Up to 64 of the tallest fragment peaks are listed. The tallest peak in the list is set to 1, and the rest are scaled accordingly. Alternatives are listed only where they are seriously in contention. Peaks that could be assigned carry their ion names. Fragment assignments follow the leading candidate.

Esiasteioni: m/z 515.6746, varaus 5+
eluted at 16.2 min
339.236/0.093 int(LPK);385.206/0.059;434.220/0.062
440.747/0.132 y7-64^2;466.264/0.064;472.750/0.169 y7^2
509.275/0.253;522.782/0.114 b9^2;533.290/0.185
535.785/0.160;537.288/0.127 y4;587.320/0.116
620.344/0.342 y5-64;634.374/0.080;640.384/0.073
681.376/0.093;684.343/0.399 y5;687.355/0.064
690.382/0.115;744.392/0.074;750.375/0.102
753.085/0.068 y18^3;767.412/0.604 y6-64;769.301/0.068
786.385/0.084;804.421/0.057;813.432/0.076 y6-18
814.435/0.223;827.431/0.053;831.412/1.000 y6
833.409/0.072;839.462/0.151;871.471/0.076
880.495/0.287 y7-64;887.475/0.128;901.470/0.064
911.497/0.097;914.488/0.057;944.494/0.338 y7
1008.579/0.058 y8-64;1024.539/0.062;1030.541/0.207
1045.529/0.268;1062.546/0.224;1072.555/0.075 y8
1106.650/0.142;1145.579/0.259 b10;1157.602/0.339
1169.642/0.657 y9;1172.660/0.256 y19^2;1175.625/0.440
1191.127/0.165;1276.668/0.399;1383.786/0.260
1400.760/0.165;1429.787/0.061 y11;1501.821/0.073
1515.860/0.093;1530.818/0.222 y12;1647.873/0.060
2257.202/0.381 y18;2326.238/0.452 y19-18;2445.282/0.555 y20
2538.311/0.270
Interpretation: (+42.01)-STSFARKSHTFLPKIFFRKM(+15.99)S - confident, 99%
Mods: acetylation on the N-terminus and oxidation on M20; Theoretical neutral mass: 2573.3577 Da; Error: -8.2 ppm; Intensity explained: 54%; Bond coverage: 11 of 20; Protein match: 2',3'-cyclic-nucleotide 3'-phosphodiesterase (Cnp, P13233); Residues: 2-22; Residues the ladder does not order: F4-H9, F11-L12, R18-S21

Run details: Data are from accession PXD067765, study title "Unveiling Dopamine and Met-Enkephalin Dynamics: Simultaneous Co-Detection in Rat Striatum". Organism(s): Rattus norvegicus. Released neuropeptides captured on C18 microbeads placed on striatal slices, eluted and analysed by nanoLC-nanoESI-TIMS-MS/MS on a Bruker timsTOF Pro 2. Sample details: material: striatal slice releasate; extract: C18 microbead capture. Prep note: protease digestion skipped. Source instrument: timsTOF Pro 2.